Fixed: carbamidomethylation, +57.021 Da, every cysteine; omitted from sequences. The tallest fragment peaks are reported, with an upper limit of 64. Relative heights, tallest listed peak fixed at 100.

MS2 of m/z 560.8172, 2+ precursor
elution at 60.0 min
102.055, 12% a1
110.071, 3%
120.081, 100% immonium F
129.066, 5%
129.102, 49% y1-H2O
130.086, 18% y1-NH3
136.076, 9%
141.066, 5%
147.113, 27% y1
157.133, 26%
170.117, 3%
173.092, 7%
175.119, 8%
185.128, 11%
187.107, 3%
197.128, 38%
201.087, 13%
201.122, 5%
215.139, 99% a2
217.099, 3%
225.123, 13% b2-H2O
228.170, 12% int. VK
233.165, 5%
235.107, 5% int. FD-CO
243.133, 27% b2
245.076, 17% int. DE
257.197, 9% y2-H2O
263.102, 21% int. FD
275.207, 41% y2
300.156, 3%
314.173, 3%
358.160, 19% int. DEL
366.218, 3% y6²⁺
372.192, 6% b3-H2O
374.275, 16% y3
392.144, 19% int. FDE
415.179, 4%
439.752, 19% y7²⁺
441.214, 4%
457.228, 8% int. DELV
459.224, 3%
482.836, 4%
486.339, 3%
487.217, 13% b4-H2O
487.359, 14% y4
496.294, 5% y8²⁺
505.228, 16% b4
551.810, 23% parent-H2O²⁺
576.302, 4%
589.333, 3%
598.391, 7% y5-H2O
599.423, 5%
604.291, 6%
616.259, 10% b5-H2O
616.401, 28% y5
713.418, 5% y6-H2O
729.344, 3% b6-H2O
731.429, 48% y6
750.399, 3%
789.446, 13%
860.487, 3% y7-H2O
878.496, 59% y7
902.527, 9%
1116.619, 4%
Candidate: ELFDELVKK
Reliability: 99%
Mods: none | Formula: C52H85N11O16 | Mass error: +2.0 ppm | Cleavages seen: 8 of 8 | Protein's organism: Homo sapiens

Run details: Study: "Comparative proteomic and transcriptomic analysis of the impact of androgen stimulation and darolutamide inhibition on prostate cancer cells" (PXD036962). This one is from Homo sapiens. Recorded for this sample: strain: VCaP; material: prostate cancer cell line. Proteolysis: trypsin. The instrument in this experiment was Q Exactive Plus; ions were fragmented by HCD.